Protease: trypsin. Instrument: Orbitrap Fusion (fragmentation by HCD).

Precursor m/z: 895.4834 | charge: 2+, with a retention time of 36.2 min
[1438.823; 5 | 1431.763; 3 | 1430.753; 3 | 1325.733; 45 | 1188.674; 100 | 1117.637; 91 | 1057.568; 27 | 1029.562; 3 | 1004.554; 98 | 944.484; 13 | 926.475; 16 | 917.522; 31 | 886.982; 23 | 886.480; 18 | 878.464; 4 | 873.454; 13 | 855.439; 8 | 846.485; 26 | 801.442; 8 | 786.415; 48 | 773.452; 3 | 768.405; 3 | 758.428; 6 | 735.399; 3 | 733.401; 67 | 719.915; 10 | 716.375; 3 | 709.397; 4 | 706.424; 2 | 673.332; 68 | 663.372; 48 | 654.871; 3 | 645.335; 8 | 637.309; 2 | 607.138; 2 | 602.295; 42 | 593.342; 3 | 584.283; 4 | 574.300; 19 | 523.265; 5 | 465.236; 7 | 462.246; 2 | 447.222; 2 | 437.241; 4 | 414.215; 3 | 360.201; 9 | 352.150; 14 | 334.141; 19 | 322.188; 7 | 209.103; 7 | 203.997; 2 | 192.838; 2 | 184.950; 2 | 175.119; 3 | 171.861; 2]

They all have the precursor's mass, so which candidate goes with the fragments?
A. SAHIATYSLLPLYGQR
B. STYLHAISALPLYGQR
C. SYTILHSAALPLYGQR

Answer: B

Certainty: 99%
Matched peaks:
  175.119 y1
  209.103 internal-HA
  322.188 internal-LHA
  334.141 b3-H2O
  352.150 b3
  360.201 y3
  414.215 internal-YLH
  437.241 a4
  447.222 b4-H2O
  465.236 b4
  523.265 y4
  574.300 a5
  584.283 b5-H2O
  602.295 b5
  645.335 a6
  663.372 y12++
  673.332 b6
  716.375 y6-NH3
  719.915 y13++
  733.401 y6
  735.399 b14-H2O++
  768.405 b7-H2O
  786.415 b7
  801.442 y14++
  846.485 y7
  855.439 b8-H2O
  873.454 b8
  886.480 prec-H2O++
  886.982 prec-H2O++ iso1
  917.522 y8
  926.475 b9-H2O
  944.484 b9
  1004.554 y9
  1057.568 b10
  1117.637 y10
  1188.674 y11
  1325.733 y12
  1438.823 y13